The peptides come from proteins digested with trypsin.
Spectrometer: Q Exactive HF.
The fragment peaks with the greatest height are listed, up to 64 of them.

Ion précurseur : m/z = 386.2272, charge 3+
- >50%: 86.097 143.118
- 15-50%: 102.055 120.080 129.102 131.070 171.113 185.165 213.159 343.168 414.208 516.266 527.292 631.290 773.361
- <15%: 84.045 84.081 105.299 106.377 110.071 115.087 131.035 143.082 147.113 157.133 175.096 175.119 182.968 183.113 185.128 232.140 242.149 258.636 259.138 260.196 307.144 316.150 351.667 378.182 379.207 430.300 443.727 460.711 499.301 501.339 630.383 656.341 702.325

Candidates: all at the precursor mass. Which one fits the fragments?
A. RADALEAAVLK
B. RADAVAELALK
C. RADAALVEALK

Best fit: A
For the b and y ions, the match counts are 9 for A, 4 for B and 4 for C.

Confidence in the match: almost certain, 99%
Identified fragments: 147.113 is y1; 260.196 is y2; 430.300 is y4; 501.339 is y5; 630.383 is y6; 343.168 is b3; 414.208 is b4; 527.292 is b5; 656.341 is b6; 129.102 is y1-H2O; 499.301 is a5; 242.149 is int AAV; 84.045 is imm E-H2O; 84.081 is imm K-NH3; 86.097 is imm L/I; 102.055 is imm E